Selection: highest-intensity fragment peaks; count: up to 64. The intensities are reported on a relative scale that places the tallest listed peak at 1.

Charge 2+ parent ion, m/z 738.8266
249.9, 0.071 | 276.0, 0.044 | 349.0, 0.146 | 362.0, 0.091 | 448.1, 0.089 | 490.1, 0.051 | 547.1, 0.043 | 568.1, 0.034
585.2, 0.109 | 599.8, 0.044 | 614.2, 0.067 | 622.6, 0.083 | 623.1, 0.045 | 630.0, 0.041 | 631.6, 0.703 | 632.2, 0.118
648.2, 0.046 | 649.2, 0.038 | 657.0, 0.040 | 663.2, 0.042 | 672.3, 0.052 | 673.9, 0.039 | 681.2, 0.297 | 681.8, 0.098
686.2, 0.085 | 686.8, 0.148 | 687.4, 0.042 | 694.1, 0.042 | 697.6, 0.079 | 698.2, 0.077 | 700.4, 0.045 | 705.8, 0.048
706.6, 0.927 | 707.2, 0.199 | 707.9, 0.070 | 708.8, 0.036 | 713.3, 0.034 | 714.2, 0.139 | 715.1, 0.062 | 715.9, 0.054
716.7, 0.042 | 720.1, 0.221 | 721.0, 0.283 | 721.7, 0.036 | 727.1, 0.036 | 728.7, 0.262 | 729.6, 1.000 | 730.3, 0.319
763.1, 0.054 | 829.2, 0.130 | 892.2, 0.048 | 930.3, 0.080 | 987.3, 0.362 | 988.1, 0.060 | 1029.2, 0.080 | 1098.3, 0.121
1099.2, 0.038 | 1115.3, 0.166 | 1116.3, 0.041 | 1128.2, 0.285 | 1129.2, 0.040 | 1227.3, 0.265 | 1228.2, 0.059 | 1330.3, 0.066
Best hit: DVM(ox)QGTDEHVVCK
Match probability: 0.99
Modified residues: oxidation on M3 | Chemical formula: C59H97N17O23S2 | Mass error: +0.1 ppm | Explained intensity: 57% | Bonds covered: 12 of 12 | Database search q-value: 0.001 | Species: Homo sapiens
Ion assignments: 249.9 -> y2, 349.0 -> y3, 448.1 -> y4, 585.2 -> y5, 714.2 -> y6, 829.2 -> y7, 930.3 -> y8, 987.3 -> y9, 1115.3 -> y10, 631.6 -> y11++, 681.2 -> y12++, 362.0 -> b3, 490.1 -> b4, 547.1 -> b5, 648.2 -> b6, 763.1 -> b7, 892.2 -> b8, 1029.2 -> b9, 1128.2 -> b10, 1227.3 -> b11, 1330.3 -> b12, 568.1 -> y5-NH3, 1098.3 -> y10-NH3, 622.6 -> y11-H2O++, 630.0 -> b6-H2O, 729.6 -> p-H2O++, 715.1 -> y6 iso1, 988.1 -> y9 iso1, 1099.2 -> y10-NH3 iso1, 1116.3 -> y10 iso1, 1129.2 -> b10 iso1, 1228.2 -> b11 iso1

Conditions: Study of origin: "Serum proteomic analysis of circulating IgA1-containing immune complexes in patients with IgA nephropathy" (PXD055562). The sample derives from Homo sapiens. The proteins had been digested by trypsin. Measurements were performed with LTQ Orbitrap Velos as the instrument. MS2 resolution: low (0.5 m/z tolerance).